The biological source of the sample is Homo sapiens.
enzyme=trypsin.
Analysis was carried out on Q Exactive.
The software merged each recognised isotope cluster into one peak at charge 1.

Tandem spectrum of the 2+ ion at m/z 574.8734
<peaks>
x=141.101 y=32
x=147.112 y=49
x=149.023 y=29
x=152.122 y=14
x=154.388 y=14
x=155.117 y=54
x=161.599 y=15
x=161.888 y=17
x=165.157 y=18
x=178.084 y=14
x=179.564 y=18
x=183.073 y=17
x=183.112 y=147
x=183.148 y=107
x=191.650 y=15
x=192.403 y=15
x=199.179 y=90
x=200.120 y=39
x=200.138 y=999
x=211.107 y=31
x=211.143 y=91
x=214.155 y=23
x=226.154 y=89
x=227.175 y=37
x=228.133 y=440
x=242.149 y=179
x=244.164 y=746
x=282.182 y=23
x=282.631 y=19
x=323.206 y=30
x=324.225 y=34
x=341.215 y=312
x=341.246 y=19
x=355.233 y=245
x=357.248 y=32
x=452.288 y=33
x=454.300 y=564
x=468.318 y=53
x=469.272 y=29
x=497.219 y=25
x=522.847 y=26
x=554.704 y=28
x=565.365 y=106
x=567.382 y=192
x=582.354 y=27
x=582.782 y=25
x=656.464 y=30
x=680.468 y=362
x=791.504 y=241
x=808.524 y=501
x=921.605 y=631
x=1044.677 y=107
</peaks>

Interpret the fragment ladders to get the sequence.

The neutral mass calculated from the precursor m/z 574.8734 and charge 2+ is 1147.732 Da.

Reading the y ions from the C-terminus, with water plus a proton (19.018) as the start:
y1 147.112: +128.094 = K
y2 244.164: +97.052 = P
y3 357.248: +113.084 = L/I
y4 454.300: +97.052 = P
y5 567.382: +113.082 = L/I
y6 680.468: +113.086 = L/I
y7 808.524: +128.056 = Q
y8 921.605: +113.081 = L/I
From the last y ion to the whole peptide (MH+): 227.13 = perhaps A + R, or L/I + N, or Q + V (order unknown)

b ions read from the N-terminal end; the starting point is a proton (1.007):
b2 228.133: +227.126 = perhaps A + R, or L/I + N, or Q + V (order unknown)
b3 341.215: +113.082 = L/I
b4 469.272: +128.057 = Q
b5 582.354: +113.082 = L/I

What the steps support is <gap 227.126>LQLLPLPK; they leave the rest open. Each L may be isoleucine.

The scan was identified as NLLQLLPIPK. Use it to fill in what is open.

NL weighs 227.127, for the gap of 227.126.
The whole peptide comes to 1147.733 Da, against 1147.732 measured.

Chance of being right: 0.99
Peak identities: 147.11 y1 | 183.15 int. LP-CO | 199.18 int. LL-CO | 200.14 a2 | 211.11 b2-NH3 | 211.14 int. LP | 214.16 int. LQ-CO | 226.15 y2-H2O | 227.18 int. LL | 228.13 b2 | 242.15 int. LQ | 244.16 y2 | 323.21 b3-H2O | 324.23 int. LLP | 341.22 b3 | 355.23 int. LLQ | 357.25 y3 | 454.30 y4 | 468.32 int. LLQL | 469.27 b4 | 567.38 y5 | 582.35 b5 | 680.47 y6 | 791.50 y7-NH3 | 808.52 y7 | 921.61 y8